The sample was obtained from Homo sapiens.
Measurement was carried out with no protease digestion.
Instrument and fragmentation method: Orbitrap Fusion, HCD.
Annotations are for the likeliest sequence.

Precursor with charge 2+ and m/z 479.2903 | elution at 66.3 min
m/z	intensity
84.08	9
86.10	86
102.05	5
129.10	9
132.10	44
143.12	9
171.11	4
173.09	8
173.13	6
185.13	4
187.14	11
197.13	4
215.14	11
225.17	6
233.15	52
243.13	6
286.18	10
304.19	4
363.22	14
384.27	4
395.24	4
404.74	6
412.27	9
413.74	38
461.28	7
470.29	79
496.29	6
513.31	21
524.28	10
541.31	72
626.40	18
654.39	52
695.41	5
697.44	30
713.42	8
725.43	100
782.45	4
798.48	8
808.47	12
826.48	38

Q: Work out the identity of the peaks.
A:
y1: 132.10
y2: 233.15
y3: 304.19
b4: 412.27
b5: 541.31
b6: 654.39
b7: 725.43
b7²⁺: 363.22
b8: 826.48
b8²⁺: 413.74
y2-H2O: 215.14
y3-H2O: 286.18
b4-NH3: 395.24
b5-NH3: 524.28
b8-H2O: 808.47
b8-H2O²⁺: 404.74
a4: 384.27
a5: 513.31
a6: 626.40
a7: 697.44
a8: 798.48
parent-H2O²⁺: 470.29
int(AT): 173.09
int(LA): 185.13
int(EL): 243.13
Imm-L/I: 86.10
Imm-E: 102.05

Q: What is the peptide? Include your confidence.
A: RLAAELATL
Match confidence: 0.85
Not ruled out: GKVQQIATL (confidence 0.10)
Another sequence also explains some of the peaks.

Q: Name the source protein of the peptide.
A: Protein FAM98C (FAM98C, Q17RN3), residues 45 to 53.